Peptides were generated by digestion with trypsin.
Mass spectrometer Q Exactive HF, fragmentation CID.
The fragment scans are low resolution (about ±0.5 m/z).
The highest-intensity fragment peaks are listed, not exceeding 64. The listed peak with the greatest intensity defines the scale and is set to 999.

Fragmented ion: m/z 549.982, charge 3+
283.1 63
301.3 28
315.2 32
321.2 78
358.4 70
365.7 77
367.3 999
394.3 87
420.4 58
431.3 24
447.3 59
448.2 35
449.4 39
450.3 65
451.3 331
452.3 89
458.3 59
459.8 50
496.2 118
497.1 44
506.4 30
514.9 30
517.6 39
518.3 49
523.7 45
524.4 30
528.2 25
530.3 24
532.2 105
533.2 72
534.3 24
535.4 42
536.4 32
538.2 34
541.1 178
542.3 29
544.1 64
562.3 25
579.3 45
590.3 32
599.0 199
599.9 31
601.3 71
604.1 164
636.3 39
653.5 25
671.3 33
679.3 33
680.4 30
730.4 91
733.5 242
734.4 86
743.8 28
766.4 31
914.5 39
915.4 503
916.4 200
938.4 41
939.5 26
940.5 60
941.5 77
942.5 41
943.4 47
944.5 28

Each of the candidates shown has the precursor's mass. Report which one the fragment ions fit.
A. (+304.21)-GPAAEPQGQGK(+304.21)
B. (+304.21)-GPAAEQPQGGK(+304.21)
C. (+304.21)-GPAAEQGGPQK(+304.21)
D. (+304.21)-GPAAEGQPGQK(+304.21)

Candidate D, (+304.21)-GPAAEGQPGQK(+304.21). Matching the b and y ions to the spectrum gives 7 for A, 7 for B, 10 for C and 12 for D.

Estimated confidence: high, 99%
Peak assignments:
* 451.3 = y1+ +K(+304.21)
* 579.3 = y2+ +Q
* 636.3 = y3+ +G
* 733.5 = y4+ +P
* 367.3 = y4++
* 459.8 = y6++ +GQ
* 530.3 = b3+ +(+304.21)-GPA
* 601.3 = b4+ +A
* 730.4 = b5+ +E
* 394.3 = b6++ +G
* 915.4 = b7+ +Q
* 452.3 = y1+ M+1
* 734.4 = y4+ M+1
* 916.4 = b7+ M+1